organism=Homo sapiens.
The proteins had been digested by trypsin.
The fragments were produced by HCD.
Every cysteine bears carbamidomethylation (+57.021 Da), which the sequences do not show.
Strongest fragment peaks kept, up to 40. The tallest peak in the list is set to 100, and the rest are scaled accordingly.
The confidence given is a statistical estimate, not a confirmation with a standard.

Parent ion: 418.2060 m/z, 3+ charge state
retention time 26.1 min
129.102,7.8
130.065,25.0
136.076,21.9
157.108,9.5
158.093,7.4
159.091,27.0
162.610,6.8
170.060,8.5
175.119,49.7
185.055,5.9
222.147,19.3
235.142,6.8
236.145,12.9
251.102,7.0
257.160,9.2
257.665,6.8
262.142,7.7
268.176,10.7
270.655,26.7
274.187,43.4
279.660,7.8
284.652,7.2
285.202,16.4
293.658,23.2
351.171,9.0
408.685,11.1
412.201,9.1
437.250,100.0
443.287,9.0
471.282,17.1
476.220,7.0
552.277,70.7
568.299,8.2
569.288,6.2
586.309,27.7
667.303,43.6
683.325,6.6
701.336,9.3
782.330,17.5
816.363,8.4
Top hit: RKWDDDYVR (high, 99%)
Modified residues: none | Error: -2.8 ppm | Matched intensity: 81% | From protein: Protein FAM200C (FAM200C, Q8IZ13) | Taxon: Homo sapiens
What each peak is: 175.119 [y1]; 274.187 [y2]; 437.250 [y3]; 552.277 [y4]; 667.303 [y5]; 782.330 [y6]; 285.202 [b2]; 471.282 [b3]; 236.145 [b3²⁺]; 586.309 [b4]; 293.658 [b4²⁺]; 701.336 [b5]; 351.171 [b5²⁺]; 816.363 [b6]; 408.685 [b6²⁺]; 157.108 [y1-H2O]; 158.093 [y1-NH3]; 257.160 [y2-NH3]; 268.176 [b2-NH3]; 568.299 [b4-H2O]; 569.288 [b4-NH3]; 284.652 [b4-H2O²⁺]; 683.325 [b5-H2O]; 443.287 [a3]; 412.201 [precursor-H2O³⁺]; 136.076 [imm(Y)]; 159.091 [imm(W)]